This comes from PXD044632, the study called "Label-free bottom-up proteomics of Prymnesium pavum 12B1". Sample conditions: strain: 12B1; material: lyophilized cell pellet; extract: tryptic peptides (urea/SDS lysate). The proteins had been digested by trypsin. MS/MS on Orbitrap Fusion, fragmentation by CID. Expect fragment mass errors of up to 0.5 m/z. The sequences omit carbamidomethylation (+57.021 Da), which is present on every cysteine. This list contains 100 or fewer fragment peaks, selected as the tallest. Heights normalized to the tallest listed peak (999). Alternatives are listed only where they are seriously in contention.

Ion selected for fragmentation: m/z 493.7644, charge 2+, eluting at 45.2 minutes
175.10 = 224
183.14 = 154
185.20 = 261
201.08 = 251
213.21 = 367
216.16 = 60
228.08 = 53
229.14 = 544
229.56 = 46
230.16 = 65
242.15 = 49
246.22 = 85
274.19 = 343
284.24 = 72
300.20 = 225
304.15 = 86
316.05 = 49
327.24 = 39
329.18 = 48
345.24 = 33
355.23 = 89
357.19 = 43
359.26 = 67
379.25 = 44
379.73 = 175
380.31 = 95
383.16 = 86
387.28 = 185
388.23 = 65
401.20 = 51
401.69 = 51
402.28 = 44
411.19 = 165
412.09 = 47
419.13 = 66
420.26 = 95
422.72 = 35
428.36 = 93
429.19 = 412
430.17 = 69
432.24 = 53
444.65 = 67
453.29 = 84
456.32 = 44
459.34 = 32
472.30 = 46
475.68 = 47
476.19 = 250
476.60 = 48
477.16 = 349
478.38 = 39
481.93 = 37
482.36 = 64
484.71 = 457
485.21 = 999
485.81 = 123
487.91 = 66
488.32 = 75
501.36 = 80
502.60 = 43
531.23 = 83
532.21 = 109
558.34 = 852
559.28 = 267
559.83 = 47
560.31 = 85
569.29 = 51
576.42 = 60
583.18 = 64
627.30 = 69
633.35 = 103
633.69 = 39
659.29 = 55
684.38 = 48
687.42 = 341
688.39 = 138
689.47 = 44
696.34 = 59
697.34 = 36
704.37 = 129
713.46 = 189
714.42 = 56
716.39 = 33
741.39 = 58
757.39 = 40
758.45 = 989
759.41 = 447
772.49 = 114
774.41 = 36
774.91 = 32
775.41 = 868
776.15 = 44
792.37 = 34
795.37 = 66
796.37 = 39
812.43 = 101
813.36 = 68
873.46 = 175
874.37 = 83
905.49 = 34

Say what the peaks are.
precursor-H2O 2+ 485.21
y7 758.45
y5 558.34
b2 229.14
y7 iso1 759.41
b4 429.19
y2 274.19
y6 687.42
y5 iso1 559.28
a2 201.08
b3 300.20
y1 175.10
b7 713.46
y3 387.28
y8 873.46
y7 2+ 379.73
b4-H2O 411.19
y6 iso1 688.39
b8 812.43
y8 iso1 874.37
y4 501.36
b4 iso1 430.17
b8 iso1 813.36
b8-NH3 795.37
y3 iso1 388.23
b7-NH3 696.34
y7-NH3 741.39
b7 iso1 714.42
b4-H2O iso1 412.09
b8-NH3 iso1 796.37

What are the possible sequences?
LDAEGNLVR, probability 99%

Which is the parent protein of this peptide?
L-type lectin-like domain-containing protein (AB1Y20_009297, A0AB34JZY5), residues 314 to 322 (shared; other genes: 1).

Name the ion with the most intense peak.
m/z 485.21 represents precursor-H2O 2+, namely the whole peptide after loss of water.

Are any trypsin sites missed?
No.

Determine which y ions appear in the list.
y1, y2, y3, y4, y5, y6, y7 and y8.